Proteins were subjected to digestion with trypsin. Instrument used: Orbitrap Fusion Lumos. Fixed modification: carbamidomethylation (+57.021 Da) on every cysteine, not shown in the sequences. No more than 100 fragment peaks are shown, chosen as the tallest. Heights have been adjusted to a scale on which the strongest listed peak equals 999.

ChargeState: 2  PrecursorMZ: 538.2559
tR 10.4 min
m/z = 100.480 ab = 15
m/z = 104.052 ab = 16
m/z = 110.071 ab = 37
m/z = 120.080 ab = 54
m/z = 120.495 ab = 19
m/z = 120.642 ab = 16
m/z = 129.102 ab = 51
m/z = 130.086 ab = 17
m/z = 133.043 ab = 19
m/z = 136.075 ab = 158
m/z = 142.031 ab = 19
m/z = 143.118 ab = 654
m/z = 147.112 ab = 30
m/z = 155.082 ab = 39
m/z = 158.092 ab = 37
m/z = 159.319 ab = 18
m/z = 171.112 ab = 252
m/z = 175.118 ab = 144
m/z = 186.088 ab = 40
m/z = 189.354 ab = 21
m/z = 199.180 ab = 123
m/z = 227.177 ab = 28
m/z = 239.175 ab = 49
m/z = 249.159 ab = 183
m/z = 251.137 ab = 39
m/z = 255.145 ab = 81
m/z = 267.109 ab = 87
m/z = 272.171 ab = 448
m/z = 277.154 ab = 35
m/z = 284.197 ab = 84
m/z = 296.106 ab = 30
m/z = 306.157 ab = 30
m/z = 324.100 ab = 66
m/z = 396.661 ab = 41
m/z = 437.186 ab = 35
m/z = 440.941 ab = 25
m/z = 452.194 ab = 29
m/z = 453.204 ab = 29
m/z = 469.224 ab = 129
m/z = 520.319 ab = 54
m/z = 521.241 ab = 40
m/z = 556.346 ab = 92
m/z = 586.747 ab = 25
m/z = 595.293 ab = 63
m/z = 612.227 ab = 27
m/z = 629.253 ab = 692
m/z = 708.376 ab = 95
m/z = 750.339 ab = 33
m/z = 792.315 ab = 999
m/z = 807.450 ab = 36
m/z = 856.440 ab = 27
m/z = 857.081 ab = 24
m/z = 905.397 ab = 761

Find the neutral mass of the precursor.
From (m/z − 1.00728) × 2 we get 1074.497 Da.

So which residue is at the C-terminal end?
R, arginine.

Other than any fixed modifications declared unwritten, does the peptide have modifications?
No modification to report.

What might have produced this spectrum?
GILYCYMR (confident, 99%)

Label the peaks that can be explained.
104.052 (imm(M)), 133.043 (imm(C(cam))), 136.075 (imm(Y)), 143.118 (a2), 158.092 (y1-NH3), 171.112 (b2), 175.118 (y1), 199.180 (internal-IL-CO), 227.177 (internal-IL), 249.159 (internal-LY-CO), 277.154 (internal-LY), 284.197 (b3), 296.106 (internal-YC-CO), 306.157 (y2), 324.100 (internal-YC), 396.661 (y5++), 437.186 (internal-LYC), 452.194 (y3-NH3), 453.204 (y6++), 469.224 (y3), 612.227 (y4-NH3), 629.253 (y4), 792.315 (y5), 905.397 (y6)

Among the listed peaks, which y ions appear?
y1, y2, y3, y4, y5 and y6.

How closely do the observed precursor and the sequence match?
The mass error is -1.7 ppm, as the calculated m/z is 538.2568.